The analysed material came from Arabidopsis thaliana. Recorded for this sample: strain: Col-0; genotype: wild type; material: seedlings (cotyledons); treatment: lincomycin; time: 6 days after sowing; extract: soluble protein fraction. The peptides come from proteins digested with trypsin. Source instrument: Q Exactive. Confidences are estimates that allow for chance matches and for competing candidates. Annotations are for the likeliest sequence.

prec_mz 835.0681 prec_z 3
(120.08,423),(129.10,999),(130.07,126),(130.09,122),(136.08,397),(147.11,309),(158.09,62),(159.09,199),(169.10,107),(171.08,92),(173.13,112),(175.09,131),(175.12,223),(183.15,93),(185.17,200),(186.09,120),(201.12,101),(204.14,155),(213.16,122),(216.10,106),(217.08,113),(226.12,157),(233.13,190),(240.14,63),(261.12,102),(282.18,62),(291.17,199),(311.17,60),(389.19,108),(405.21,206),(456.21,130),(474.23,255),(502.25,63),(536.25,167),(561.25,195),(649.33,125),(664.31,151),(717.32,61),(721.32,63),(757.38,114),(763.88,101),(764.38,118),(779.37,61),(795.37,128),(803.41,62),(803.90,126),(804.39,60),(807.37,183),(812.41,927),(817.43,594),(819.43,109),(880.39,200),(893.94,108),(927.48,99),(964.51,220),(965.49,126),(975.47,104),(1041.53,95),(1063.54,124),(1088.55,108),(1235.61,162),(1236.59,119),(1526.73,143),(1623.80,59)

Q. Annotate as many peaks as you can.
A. 129.10 y1-H2O | 812.41 y16 2+ | 817.43 y8 | 120.08 Imm-F | 136.08 Imm-Y | 147.11 y1 | 474.23 b4 | 964.51 y9 | 405.21 y4 | 880.39 b7 | 291.17 y3 | 159.09 Imm-W | 561.25 internal PPGHGD | 233.13 internal YP-CO | 536.25 y5 | 1235.61 y12 | 204.14 y2 | 1526.73 y15 | 456.21 b4-H2O | 803.90 y16-NH3 2+ | 649.33 y6 | 1063.54 y10 | 130.09 y1-NH3 | 764.38 y15 2+ isotope | 217.08 b2 | 893.94 y17 2+ | 169.10 internal PA | 975.47 b18-H2O 2+ | 261.12 internal YP | 763.88 y15 2+ | 282.18 internal PAL | 803.41 y16-H2O 2+ | 717.32 b6 | 1623.80 y16

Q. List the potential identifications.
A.
- TDKEGWYPPGHGDVFPALMNSGK [0.99]

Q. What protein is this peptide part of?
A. UTP--glucose-1-phosphate uridylyltransferase 2 (UGP2, Q9M9P3), residues 182 to 204; number of other genes with the same peptide: 3.

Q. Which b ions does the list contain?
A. b2, b4, b6 and b7.

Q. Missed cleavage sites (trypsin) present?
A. 1 missed, following K3.